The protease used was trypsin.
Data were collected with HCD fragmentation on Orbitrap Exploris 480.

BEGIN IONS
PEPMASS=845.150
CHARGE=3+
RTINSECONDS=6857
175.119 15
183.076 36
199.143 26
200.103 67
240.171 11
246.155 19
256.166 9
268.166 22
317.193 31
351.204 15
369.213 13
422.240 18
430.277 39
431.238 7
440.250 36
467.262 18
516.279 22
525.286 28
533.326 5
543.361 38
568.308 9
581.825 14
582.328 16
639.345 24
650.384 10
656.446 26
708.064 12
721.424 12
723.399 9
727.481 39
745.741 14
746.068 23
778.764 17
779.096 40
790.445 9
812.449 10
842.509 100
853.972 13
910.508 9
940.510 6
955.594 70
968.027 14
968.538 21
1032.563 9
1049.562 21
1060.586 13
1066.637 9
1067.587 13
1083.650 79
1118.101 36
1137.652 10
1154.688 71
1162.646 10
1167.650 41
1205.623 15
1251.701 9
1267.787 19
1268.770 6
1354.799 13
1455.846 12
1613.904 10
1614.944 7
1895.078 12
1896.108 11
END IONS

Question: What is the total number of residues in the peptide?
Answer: Peptide length = 26 residues.

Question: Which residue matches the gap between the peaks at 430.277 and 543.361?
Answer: The spacing comes out at 113.084. That corresponds to leucine or isoleucine (L/I), residue mass 113.084.

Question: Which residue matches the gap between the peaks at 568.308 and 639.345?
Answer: They sit 71.037 apart, and that matches alanine (A) (residue mass 71.037).

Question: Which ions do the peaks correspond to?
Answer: 175.12 = y1 +R, 246.16 = y2 +A, 317.19 = y3 +A, 430.28 = y4 +L, 543.36 = y5 +I, 656.45 = y6 +L, 727.48 = y7 +A, 842.51 = y8 +D, 955.59 = y9 +L, 1083.65 = y10 +Q, 1154.69 = y11 +A, 1354.80 = y13 +SL, 1455.85 = y14 +T, 1895.08 = y19, 200.10 = b2 +AQ, 467.26 = b5 +PGI, 568.31 = b6 +T, 639.35 = b7 +A, 533.33 = y10-H2O^2+, 1137.65 = y11-NH3, 183.08 = b2-NH3, 1060.59 = b12-H2O, 256.17 = int. LAA, 268.17 = int. PGI, 369.21 = int. PGIT, 440.25 = int. PGITA

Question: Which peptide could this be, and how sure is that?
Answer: AQPGITAPIASATSLAQLDALILAAR
Assignment confidence: firm
Other candidates: none